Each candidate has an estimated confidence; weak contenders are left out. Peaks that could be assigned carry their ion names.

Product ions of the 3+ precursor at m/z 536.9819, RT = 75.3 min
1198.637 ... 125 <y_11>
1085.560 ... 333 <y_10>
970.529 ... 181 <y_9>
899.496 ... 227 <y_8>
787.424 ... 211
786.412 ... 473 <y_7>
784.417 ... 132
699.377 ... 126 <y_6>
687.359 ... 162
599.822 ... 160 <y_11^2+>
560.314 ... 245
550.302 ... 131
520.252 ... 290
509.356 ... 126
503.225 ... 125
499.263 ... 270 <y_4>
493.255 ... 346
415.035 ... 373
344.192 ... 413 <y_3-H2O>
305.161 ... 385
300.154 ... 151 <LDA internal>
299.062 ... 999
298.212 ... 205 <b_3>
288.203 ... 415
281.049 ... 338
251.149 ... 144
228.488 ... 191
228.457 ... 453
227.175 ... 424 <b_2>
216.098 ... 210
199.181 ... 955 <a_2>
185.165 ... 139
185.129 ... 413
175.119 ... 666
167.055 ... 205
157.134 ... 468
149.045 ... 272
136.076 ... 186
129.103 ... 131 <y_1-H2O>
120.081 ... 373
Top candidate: ILALLDALSTVHSQK, almost certain
Modified residues: none
Elemental formula: C72H125N19O22
Monoisotopic mass: 1607.9247 Da
Error: -0.5 ppm
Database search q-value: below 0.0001
Protein match: Ribosome biogenesis protein BMS1 homolog (BMS1, Q14692)
Residues: 1207-1221
Taxon: Homo sapiens
Neutral mass: 1607.924 Da
Order not fixed by the main ion series: T10-V11, H12-K15

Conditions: organism=Homo sapiens. Pull-down of endogenously NeonGreen-tagged DNA polymerase theta (Polθ) from nuclear extracts of HEK-293T knock-in cells to identify its binding partners, compared with the same beads incubated in extracts of untagged parental HEK cells. The study addresses how Polθ repairs DNA double-strand breaks in mitosis and interacts with homologous recombination proteins; three independent experiments were analysed. Digest: trypsin. Instrument: Orbitrap Exploris 480 (fragmentation by HCD).